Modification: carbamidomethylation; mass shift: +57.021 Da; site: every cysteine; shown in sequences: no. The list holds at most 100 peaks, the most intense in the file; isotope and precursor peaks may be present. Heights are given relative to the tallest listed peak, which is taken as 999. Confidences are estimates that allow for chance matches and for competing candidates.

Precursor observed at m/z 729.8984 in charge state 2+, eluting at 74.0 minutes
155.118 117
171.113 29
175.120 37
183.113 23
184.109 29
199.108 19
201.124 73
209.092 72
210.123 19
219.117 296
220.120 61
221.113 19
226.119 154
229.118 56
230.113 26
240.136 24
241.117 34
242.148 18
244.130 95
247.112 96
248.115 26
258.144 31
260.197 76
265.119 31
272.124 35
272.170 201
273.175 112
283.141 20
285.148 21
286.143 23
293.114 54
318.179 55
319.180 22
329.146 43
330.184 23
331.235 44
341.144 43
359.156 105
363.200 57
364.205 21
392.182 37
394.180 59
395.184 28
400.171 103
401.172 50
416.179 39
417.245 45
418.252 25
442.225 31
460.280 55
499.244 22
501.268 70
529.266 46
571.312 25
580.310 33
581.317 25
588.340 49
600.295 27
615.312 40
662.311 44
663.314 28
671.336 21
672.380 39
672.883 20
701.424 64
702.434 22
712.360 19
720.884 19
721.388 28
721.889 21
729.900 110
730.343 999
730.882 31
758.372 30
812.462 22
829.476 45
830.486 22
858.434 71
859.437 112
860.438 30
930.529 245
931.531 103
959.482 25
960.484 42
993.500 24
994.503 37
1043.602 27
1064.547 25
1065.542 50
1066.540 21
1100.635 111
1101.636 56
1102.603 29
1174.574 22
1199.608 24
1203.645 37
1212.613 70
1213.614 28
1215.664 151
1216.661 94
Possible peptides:
1) DKDGITQLQEALK: 0.90
Modifications: none; Monoisotopic mass: 1457.7726 Da; Precursor error: +6.6 ppm; Bonds covered: 11 of 12; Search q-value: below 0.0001; Observed mass: 1457.782 Da
Fragment assignments:
b2-H2O 226.119
b2 244.130
y2 260.197
int. DGI 286.143
int. QEA 329.146
y3 331.235
b3-H2O 341.144
b3 359.156
b4 416.179
y4 460.280
a5 501.268
b5 529.266
y5-NH3 571.312
y5 588.340
b11^2 600.295
y12^2 672.380
y12^2+i 672.883
y6 701.424
p-H2O^2 720.884
p-NH3^2 721.388
p-NH3^2+i 721.889
p^2 729.900
b7 758.372
y7-NH3 812.462
y7 829.476
y7+i 830.486
y8 930.529
y8+i 931.531
y9 1043.602
y10 1100.635
y10+i 1101.636
b11 1199.608
y11 1215.664
y11+i 1216.661
Probable second peptide in the scan: M[Oxidation]VFAADNLYVGNK (2+), giving b2 247.112, y3 318.179, b3 394.180, y4 417.245, y5 580.310, y9 993.500, y10 1064.547

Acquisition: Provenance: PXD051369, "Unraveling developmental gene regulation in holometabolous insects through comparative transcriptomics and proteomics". The sample was prepared from Bombyx mori. Sample details: material: whole animal; time: pupa, day 3 post-pupation; stage: pupa. Enzyme used for proteolysis: trypsin. The measurements used Orbitrap Exploris 480 as the mass spectrometer and HCD for fragmentation.